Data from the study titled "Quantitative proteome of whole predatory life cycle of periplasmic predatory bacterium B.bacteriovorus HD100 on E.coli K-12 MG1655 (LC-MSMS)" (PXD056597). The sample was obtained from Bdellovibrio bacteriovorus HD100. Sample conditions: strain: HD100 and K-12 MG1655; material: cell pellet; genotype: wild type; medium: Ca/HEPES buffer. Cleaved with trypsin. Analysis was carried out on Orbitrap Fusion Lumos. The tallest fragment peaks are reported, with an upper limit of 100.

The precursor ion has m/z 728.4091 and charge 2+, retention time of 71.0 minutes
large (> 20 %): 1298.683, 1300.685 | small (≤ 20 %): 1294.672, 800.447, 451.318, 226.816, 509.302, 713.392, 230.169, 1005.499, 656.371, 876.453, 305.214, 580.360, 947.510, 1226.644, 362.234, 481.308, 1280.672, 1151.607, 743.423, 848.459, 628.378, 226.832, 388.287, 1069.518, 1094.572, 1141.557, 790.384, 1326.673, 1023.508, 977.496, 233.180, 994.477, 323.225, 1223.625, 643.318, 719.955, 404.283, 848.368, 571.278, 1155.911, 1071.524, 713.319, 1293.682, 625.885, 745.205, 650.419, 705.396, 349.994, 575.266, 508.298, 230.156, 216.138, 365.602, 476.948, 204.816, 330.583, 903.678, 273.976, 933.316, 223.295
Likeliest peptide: [TMTpro]-GFFGYEK[TMTpro], probability 0.99
Mods: a TMTpro tag on the N-terminus and a TMTpro tag on K7
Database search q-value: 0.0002
Protein match: Putative protease (Bd0449, Q6MQL6)
Position in protein: 54-60
Species: Bdellovibrio bacteriovorus
Neutral mass: 1454.804 Da
Order not fixed by the main ion series: none
Assignments: intact tag at 305.214, b(1) at 362.234, y(1) at 451.318, a(2) at 481.308, b(2) at 509.302, y(2) at 580.360, a(3) at 628.378, b(3) at 656.371, b(4) at 713.392, y(3) at 743.423, y(4) at 800.447, a(5) at 848.459, b(5) at 876.453, y(5) at 947.510, a(6) at 977.496, b(6) at 1005.499, y(6) at 1094.572